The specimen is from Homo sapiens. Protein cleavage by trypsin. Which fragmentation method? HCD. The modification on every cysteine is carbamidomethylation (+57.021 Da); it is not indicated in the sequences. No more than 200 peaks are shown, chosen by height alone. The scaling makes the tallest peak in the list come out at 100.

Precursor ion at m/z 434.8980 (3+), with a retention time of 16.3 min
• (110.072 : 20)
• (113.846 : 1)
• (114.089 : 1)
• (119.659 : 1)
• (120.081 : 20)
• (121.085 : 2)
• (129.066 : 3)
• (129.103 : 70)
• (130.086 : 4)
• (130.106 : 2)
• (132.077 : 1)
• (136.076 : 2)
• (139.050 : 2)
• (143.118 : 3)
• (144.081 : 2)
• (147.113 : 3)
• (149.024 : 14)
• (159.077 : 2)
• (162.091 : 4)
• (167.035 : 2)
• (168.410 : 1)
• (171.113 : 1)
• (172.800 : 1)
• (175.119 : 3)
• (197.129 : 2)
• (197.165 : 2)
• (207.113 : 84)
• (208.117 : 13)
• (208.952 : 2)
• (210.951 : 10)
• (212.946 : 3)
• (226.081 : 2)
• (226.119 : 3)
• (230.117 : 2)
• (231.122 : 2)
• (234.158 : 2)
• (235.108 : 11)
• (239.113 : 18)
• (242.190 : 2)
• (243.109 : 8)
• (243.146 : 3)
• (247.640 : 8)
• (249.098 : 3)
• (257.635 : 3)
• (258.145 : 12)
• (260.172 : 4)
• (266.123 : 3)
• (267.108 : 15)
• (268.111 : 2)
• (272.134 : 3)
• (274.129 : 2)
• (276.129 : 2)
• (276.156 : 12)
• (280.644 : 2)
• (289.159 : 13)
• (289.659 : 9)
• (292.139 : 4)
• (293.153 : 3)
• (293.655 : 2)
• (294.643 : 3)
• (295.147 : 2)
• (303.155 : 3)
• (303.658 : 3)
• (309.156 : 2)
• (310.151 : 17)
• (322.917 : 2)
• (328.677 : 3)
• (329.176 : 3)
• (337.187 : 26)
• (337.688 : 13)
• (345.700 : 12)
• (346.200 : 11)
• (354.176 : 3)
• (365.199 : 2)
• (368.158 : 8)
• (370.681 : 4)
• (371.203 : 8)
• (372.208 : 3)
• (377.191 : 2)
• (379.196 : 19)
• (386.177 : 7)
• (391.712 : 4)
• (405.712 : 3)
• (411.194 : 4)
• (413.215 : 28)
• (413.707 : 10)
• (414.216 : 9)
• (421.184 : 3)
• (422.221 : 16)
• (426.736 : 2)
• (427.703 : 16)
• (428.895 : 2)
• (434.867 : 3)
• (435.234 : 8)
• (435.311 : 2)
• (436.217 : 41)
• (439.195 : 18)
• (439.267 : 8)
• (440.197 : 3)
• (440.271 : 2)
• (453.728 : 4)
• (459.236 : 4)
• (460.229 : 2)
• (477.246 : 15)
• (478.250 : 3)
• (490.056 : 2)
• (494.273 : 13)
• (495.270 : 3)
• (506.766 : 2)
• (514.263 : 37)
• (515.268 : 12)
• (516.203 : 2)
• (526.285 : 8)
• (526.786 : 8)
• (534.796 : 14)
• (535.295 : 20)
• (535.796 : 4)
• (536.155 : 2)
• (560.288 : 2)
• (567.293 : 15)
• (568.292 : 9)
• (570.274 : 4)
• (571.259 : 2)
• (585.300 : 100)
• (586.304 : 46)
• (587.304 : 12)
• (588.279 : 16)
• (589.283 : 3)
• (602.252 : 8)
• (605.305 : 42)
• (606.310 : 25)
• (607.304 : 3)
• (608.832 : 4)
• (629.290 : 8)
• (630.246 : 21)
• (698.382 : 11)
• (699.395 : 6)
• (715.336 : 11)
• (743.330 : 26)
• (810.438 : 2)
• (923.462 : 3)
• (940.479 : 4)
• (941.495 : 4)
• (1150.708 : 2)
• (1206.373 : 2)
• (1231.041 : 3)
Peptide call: SFKNQIATHEK
Probability correct: 99%
Calculated mass: 1301.6728 Da; Precursor error: -0.5 ppm; Bond coverage: 9 of 10; Protein match: Transport and Golgi organization protein 1 homolog (MIA3, Q5JRA6); Location: 1586-1596; Organism: Homo sapiens; Neutral mass: 1301.672 Da; Residues the ladder does not order: S1-F2
Fragment assignments: imm(H) at 110.072 | imm(F) at 120.081 | imm(F) isotope at 121.085 | y1-H2O at 129.103 | y1-NH3 at 130.086 | y1-H2O isotope at 130.106 | y1 at 147.113 | y3++ at 207.113 | b2 at 235.108 | internal TH at 239.113 | internal NQ at 243.109 | internal KN at 243.146 | internal HE-H2O at 249.098 | y4++ at 257.635 | y2-H2O at 258.145 | internal HE at 267.108 | internal HE isotope at 268.111 | y2 at 276.156 | internal ATH-H2O at 292.139 | y5++ at 293.153 | y5++ isotope at 293.655 | b5-NH3++ at 294.643 | b5-NH3++ isotope at 295.147 | b5++ at 303.155 | internal ATH at 310.151 | internal THE at 368.158 | internal KNQ at 371.203 | internal KNQ isotope at 372.208 | y3 at 413.215 | y3 isotope at 414.216 | precursor-H2O+++ at 428.895 | internal ATHE at 439.195 | internal ATHE isotope at 440.197 | b4-H2O at 459.236 | b4 at 477.246 | b4 isotope at 478.250 | y4 at 514.263 | y4 isotope at 515.268 | y9-NH3++ at 526.285 | y9-NH3++ isotope at 526.786 | y9++ at 534.796 | y5-H2O at 567.293 | y5-H2O isotope at 568.292 | b10-NH3++ at 570.274 | y5 at 585.300 | y5 isotope at 586.304 | y5 2nd isotope at 587.304 | b5-NH3 at 588.279 | b5-NH3 isotope at 589.283 | b5 at 605.305 | b5 isotope at 606.310 | y6 at 698.382 | y8-NH3 at 923.462 | y8 at 940.479